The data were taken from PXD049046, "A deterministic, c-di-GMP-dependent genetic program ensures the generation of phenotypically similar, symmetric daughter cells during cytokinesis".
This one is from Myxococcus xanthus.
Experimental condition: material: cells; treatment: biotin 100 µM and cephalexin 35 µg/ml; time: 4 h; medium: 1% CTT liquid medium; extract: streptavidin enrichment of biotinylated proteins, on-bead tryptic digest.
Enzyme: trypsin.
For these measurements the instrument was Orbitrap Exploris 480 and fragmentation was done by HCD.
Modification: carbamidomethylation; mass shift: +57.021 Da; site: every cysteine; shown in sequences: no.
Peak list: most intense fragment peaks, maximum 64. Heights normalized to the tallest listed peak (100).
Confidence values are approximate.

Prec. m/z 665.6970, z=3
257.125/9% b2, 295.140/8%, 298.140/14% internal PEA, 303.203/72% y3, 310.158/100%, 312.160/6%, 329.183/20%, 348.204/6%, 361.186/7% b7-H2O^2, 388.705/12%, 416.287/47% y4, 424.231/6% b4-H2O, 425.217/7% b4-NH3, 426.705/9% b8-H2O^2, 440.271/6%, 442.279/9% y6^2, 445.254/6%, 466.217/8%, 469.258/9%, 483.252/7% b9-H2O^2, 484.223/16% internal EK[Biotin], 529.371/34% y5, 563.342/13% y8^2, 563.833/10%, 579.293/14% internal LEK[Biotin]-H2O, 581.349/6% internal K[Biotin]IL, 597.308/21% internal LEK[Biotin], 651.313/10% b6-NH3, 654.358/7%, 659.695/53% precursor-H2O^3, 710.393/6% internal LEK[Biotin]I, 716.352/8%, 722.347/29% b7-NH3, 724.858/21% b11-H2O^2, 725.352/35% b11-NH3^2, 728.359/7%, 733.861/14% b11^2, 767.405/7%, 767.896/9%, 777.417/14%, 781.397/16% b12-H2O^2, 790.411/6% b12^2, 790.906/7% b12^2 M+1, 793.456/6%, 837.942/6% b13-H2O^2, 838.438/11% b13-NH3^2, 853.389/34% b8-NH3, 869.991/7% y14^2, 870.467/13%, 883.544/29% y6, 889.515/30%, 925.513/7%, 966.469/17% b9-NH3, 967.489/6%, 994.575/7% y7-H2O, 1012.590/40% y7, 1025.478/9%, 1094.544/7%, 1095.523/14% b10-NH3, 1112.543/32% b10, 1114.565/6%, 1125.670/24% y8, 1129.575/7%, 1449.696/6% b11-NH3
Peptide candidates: {"QQGKPEAMLEK[Biotin]ILVGK": "90%"}
Modifications: biotinylation on K11 | Molecular formula: C88H151N23O25S2 | Theoretical neutral mass: 1994.0693 Da | Share of listed intensity explained: 68% | Cleavages seen: 7 of 15 | Species: Myxococcus xanthus | Stretches of unproven order: G3-M8, V14-K16